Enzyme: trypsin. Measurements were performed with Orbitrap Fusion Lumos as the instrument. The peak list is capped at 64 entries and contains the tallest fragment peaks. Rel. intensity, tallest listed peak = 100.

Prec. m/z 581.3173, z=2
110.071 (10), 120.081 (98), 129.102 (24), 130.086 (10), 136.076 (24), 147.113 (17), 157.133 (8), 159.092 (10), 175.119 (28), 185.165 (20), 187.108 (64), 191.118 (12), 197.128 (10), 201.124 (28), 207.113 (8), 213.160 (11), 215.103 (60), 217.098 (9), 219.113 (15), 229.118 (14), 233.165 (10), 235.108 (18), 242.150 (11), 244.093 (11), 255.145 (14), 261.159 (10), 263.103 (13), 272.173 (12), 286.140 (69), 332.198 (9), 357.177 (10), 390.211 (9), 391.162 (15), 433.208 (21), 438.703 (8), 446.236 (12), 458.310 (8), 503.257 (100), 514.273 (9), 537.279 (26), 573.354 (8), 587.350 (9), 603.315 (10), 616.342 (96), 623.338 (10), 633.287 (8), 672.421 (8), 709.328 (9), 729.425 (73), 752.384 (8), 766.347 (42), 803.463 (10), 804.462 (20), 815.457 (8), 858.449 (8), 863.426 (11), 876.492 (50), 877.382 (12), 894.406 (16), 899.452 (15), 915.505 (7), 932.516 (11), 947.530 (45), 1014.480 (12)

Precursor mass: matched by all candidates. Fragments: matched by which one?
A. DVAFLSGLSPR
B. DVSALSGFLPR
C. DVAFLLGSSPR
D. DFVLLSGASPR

Answer: C (DVAFLLGSSPR). The counts of b and y ions that match are 9 for A, 4 for B, 11 for C and 3 for D.

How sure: firm, 99%
Ion assignments: 175.119 y1; 272.173 y2; 446.236 y4; 503.257 y5; 616.342 y6; 729.425 y7; 876.492 y8; 947.530 y9; 215.103 b2; 286.140 b3; 433.208 b4; 255.145 y2-NH3; 187.108 a2; 191.118 int(AF-CO); 219.113 int(AF); 233.165 int(FL-CO); 261.159 int(FL); 332.198 int(AFL); 120.081 Imm-F